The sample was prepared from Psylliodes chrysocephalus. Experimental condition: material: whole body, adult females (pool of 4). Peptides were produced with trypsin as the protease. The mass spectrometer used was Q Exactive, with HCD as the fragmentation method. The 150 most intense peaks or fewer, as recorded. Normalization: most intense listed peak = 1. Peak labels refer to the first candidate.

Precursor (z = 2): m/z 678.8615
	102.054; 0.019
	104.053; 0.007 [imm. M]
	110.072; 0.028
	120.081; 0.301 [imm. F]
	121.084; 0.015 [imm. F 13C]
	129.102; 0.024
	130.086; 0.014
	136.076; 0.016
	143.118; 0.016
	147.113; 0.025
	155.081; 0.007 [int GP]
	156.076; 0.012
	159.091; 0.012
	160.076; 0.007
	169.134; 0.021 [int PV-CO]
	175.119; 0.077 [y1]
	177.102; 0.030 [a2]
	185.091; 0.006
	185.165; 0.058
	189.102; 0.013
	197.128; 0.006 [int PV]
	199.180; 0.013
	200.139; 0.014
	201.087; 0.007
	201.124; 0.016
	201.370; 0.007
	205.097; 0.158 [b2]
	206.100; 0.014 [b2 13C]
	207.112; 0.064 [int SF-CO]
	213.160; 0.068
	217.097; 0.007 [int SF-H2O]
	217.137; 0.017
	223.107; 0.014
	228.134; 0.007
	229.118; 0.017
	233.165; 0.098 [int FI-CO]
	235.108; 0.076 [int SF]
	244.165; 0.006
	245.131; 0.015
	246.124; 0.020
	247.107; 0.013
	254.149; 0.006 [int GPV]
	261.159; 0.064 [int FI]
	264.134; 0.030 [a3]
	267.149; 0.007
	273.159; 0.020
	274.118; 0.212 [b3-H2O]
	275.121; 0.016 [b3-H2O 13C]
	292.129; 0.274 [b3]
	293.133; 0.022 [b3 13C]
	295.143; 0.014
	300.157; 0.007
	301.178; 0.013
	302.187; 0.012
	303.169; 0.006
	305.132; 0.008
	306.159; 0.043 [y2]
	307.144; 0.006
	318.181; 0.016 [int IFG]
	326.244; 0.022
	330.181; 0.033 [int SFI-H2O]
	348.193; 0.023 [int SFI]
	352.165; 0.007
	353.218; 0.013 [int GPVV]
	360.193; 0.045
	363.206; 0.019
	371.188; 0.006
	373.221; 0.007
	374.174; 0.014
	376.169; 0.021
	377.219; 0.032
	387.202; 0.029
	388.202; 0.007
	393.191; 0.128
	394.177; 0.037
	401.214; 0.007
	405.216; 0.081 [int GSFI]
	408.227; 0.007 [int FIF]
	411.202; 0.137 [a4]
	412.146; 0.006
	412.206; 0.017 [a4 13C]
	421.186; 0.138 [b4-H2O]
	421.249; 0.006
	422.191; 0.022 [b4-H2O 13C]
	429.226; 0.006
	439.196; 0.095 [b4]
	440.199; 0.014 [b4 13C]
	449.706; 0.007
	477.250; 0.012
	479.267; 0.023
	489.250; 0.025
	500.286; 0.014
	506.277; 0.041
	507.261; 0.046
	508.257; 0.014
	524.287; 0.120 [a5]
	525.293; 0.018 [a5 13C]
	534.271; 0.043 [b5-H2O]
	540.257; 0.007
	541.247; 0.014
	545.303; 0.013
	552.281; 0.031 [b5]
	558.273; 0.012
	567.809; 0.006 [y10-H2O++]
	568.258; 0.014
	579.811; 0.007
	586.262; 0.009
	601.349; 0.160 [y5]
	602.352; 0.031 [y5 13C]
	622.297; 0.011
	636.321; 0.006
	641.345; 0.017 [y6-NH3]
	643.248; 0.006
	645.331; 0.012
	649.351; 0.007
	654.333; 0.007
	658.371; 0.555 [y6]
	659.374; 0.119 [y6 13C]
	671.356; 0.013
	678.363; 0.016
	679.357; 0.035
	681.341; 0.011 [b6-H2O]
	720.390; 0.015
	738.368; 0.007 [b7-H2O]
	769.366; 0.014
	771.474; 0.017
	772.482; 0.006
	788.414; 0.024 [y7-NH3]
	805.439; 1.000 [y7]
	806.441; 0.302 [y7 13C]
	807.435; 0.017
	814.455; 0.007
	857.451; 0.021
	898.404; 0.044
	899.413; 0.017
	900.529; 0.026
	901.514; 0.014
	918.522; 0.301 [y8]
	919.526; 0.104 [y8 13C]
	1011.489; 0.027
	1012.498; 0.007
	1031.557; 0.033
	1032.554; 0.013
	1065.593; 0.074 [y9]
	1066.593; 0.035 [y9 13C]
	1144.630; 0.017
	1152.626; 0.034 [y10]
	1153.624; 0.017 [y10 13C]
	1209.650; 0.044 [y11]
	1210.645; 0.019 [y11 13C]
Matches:
- FGSFIFGPVVMR [99%]
Modifications: none
Elemental formula: C66H97N15O14S
Calculated mass: 1355.7060 Da
Precursor mass error: +1.8 ppm
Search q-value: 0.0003
Protein: Pentatricopeptide repeat-containing protein (PSYICH_LOCUS3143, A0A9P0CMI8)
Species: Psylliodes chrysocephalus